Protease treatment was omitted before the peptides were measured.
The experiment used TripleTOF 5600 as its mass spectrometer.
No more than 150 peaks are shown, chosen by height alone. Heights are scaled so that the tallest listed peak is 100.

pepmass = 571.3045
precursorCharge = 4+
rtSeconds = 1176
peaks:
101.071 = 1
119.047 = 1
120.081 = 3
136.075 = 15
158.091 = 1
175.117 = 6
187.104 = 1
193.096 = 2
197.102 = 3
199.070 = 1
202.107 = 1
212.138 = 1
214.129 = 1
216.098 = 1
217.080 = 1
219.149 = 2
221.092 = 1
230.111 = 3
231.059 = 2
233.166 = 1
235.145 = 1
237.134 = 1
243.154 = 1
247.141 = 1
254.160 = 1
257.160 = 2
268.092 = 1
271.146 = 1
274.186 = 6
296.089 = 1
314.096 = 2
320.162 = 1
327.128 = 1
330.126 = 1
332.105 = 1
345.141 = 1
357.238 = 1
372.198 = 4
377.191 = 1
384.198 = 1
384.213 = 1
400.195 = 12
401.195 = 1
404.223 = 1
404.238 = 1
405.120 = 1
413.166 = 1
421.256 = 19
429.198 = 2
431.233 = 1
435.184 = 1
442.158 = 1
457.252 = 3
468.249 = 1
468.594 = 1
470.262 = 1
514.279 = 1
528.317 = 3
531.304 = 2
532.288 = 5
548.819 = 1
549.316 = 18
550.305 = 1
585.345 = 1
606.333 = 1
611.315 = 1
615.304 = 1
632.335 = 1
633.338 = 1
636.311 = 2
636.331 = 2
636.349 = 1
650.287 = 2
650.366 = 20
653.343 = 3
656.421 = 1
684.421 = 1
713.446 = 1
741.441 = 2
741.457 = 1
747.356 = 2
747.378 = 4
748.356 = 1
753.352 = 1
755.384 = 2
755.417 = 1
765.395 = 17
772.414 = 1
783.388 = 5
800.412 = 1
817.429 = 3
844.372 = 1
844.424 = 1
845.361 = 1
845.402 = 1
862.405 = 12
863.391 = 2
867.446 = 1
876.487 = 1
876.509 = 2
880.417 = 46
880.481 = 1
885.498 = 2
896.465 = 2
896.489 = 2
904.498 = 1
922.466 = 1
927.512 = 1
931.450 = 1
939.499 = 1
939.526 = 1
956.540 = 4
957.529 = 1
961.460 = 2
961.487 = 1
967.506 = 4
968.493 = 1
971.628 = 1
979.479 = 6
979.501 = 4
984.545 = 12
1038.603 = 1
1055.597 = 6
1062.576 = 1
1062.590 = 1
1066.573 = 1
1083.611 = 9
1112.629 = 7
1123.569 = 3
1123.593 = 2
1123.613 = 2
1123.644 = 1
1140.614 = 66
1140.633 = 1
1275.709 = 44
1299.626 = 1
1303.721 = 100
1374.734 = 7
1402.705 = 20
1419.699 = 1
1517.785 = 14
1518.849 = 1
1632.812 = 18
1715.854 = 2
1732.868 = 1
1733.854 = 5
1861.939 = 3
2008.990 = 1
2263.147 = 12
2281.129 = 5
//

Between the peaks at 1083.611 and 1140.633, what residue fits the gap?
The peaks are 57.022 apart, matching glycine (G) with residue mass 57.021.

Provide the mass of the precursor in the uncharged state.
Taking the proton mass 1.00728 off the m/z and then multiplying by 4 gives 2281.189 Da.

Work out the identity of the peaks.
175.117 -> y1 +R, 274.186 -> y2 +V, 421.256 -> y3 +F, 549.316 -> y4 +Q, 650.366 -> y5 +T, 765.395 -> y6 +D, 880.417 -> y7 +D, 979.479 -> y8 +V, 214.129 -> b2 +GR, 271.146 -> b3 +G, 136.075 -> b3^2+, 400.195 -> b4 +E, 653.343 -> b6 +PR, 800.412 -> b7 +F, 457.252 -> b8^2+ +I, 984.545 -> b9 +A, 1083.611 -> b10 +V, 1140.633 -> b11 +G, 1303.721 -> b12 +Y, 468.249 -> b13^3+ +V, 1517.785 -> b14 +D, 1632.812 -> b15 +D, 1733.854 -> b16 +T, 867.446 -> b16^2+, 1861.939 -> b17 +Q, 931.450 -> b17^2+, 2008.990 -> b18 +F, 158.091 -> y1-17, 257.160 -> y2-17, 404.223 -> y3-17, 531.304 -> y4-18, 532.288 -> y4-17, 632.335 -> y5-18, 747.378 -> y6-18, 862.405 -> y7-18, 863.391 -> y7-17, 961.487 -> y8-18, 197.102 -> b2-17, 636.331 -> b6-17, 783.388 -> b7-17, 896.465 -> b8-17, 967.506 -> b9-17, 1066.573 -> b10-17, 1123.593 -> b11-17, 1715.854 -> b16-18, 922.466 -> b17-18^2+, 243.154 -> a3, 372.198 -> a4, 772.414 -> a7, 956.540 -> a9, 1055.597 -> a10, 1112.629 -> a11, 1275.709 -> a12, 193.096 -> GY-28 internal, 199.070 -> DT-18 internal, 217.080 -> DT internal, 219.149 -> FV-28 internal, 221.092 -> GY internal, 230.111 -> TQ internal, 231.059 -> DD internal, 247.141 -> FV internal, 254.160 -> PR internal, 314.096 -> DDT-18 internal, 320.162 -> VGY internal, 327.128 -> DTQ-18 internal, 330.126 -> VDD internal, 332.105 -> DDT internal, 345.141 -> DTQ internal, 435.184 -> GYVD internal, 585.345 -> PRFIA internal, 684.421 -> PRFIAV internal, 101.071 -> immonium Q, 120.081 -> immonium F, 401.195 -> b4 iso1, 633.338 -> y5-18 iso1, 957.529 -> a9 iso1, 968.493 -> b9-17 iso1

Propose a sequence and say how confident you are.
GRGEPRFIAVGYVDDTQFVR
Posterior probability: 99%

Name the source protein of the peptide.
HLA class I histocompatibility antigen, A alpha chain (HLA-A, P04439), residues 40 to 59.

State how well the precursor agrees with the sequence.
The error is +12.5 ppm relative to the theoretical m/z of 571.2974.